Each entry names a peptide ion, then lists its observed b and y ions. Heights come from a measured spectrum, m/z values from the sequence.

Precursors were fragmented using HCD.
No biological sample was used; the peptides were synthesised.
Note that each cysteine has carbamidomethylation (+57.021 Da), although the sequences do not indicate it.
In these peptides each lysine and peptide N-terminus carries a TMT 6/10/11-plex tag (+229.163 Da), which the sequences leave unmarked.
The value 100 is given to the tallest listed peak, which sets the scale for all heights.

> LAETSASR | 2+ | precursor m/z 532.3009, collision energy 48
175.119 100 y1
262.151 12 y2
333.188 11 y3
343.254 47 b1
414.291 41 b2
420.220 14 y4
521.268 33 y5
543.334 58 b3
644.382 31 b4
650.310 5 y6
721.348 17 y7
731.414 27 b5
889.483 12 b7

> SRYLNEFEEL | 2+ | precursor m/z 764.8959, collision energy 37
132.102 15 y1
261.145 3 y2
317.202 2 b1
390.187 1 y3
432.250 16 b5++
473.303 5 b2
496.772 91 b6++
570.306 42 b7++
634.827 100 b8++
636.367 2 b3
699.349 52 b9++
749.451 4 b4
863.494 8 b5
992.536 21 b6
1139.605 7 b7
1212.589 2 y9
1268.647 10 b8
1397.690 2 b9

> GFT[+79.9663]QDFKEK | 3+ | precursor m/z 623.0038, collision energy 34
287.192 6 b1
376.276 11 y1
431.792 5 y3++
434.260 6 b2
505.318 100 y2
562.839 8 y5++
615.274 2 b3
626.869 37 y6++
746.368 2 b8++
858.360 8 b5
862.576 1 y3

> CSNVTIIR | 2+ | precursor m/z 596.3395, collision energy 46
175.119 100 y1
288.203 11 y2
301.205 2 y5++
390.201 25 b1
401.287 6 y3
477.233 13 b2
502.335 7 y4
591.276 74 b3
601.403 3 y5
690.344 40 b4
715.446 4 y6
791.392 33 b5
802.478 8 y7
904.476 3 b6

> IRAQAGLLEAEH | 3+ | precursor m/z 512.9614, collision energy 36
156.077 100 y1
285.119 10 y2
343.254 1 b1
349.729 1 b4++
356.156 15 y3
385.248 1 b5++
413.758 4 b6++
470.301 15 b7++
485.199 10 y4
526.843 17 b8++
570.393 1 b3
591.364 50 b9++
598.283 12 y5
626.882 19 b10++
691.404 15 b11++
698.451 2 b4
711.367 2 y6
768.389 5 y7
826.510 1 b6
839.426 8 y8
939.594 5 b7
1052.678 2 b8
1181.720 2 b9

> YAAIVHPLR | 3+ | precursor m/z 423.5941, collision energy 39
175.119 38 y1
193.132 2 y3++
261.661 6 y4++
288.203 6 y2
385.256 69 y3
393.234 16 b1
464.271 43 b2
522.315 19 y4
535.308 100 b3
621.383 12 y5
648.392 44 b4
734.467 2 y6
747.460 9 b5